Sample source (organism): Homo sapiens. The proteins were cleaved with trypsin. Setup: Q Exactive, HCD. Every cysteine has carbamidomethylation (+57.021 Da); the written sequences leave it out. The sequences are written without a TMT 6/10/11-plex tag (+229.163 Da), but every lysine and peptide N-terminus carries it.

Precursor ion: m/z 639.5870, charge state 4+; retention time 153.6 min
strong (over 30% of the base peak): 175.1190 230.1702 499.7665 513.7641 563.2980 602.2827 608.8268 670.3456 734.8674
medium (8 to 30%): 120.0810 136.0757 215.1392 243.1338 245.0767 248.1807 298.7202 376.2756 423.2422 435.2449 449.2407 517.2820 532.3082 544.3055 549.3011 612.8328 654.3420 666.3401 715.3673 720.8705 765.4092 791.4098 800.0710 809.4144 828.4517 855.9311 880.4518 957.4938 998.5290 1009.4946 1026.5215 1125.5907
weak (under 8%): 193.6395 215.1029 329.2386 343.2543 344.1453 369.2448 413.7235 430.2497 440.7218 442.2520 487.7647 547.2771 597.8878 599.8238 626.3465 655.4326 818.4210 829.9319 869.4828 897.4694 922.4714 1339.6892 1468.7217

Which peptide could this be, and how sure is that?
RYYGGAEVVDEIELLCQRR
Certainty: confident, 99%

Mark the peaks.
136.08: Imm-Y, 175.12: y1, 193.64: b1++, 215.10: VD internal, 215.14: EI-CO internal, 230.17: whole tag, 243.13: EI internal, 245.08: DE internal, 344.15: VDE internal, 413.72: b5++, 423.24: y6++, 442.25: y3-NH3, 449.24: b6++, 487.76: y7++, 513.76: b7++, 532.31: b2-NH3, 544.31: y8++, 563.30: b8++, 599.82: y9-H2O++, 602.28: y4-NH3, 608.83: y9++, 612.83: b9++, 666.34: y10++, 670.35: b10++, 715.37: y5-NH3, 734.87: b11++, 765.41: y12++, 791.41: b12++, 809.41: b5-NH3, 828.45: y6-NH3, 829.93: y13++, 855.93: b13++, 880.45: b6-NH3, 922.47: y16++, 957.49: y7-NH3, 998.53: a7, 1009.49: b7-NH3, 1026.52: b7, 1125.59: b8, 1339.69: b10, 1468.72: b11

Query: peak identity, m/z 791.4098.
Ion b12++ is the peak at m/z 791.4098: the first 12 residues (RYYGGAEVVDEI), charge 2+.

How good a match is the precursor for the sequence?
m/z (calc) = 639.5864; error = +0.9 ppm.

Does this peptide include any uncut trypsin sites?
2 altogether: after R1 and R18.